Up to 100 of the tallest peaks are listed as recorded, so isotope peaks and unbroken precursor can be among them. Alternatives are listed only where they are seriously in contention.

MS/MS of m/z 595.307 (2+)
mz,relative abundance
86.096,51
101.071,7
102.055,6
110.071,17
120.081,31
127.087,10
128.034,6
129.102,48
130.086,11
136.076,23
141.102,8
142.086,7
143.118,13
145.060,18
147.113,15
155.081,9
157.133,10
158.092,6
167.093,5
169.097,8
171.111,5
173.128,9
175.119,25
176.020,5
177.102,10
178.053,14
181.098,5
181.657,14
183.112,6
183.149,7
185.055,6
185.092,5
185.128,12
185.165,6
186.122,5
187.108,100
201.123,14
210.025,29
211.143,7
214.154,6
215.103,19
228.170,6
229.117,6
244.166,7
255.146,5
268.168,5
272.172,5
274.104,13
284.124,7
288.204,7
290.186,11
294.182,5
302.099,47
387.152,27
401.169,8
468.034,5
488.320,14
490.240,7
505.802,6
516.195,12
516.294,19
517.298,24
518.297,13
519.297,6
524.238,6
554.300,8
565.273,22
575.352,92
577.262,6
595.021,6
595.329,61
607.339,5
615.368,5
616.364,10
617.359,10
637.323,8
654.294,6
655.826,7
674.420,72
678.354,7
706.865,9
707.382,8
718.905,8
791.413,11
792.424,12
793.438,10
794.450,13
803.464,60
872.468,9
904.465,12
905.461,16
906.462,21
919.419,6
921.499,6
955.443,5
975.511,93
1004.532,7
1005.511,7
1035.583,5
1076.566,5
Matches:
1) DVD[+57.0215]EVSSLLR, probability 90%
Formula: C49H84N14O20
Monoisotopic mass: 1188.5986 Da
Intensity explained: 39%
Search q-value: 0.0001
Neutral mass: 1188.599 Da
Order not shown by the fragments: D1-V2, S7-L8
Assignments:
ion	m/z
y1 +R	175.119
y2 +L	288.204
y4 +SL	488.320
y5 +S	575.352
y6 +V	674.420
y7 +E	803.464
y8 +D[+57.0215]	975.511
b2 +DV	215.103
b3 +D[+57.0215]	387.152
b4 +E	516.195
y1-NH3	158.092
a2	187.108
int. VD[+57.0215]E	401.169
imm L/I	86.096
imm E	102.055

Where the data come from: Organism of origin: Mus musculus. Conditions of this sample: material: keratinocytes; genotype: Cre-inducible TurboID-MAP3K1 transgenic. The protease used was trypsin. The instrument in this experiment was Orbitrap Eclipse; ions were fragmented by HCD.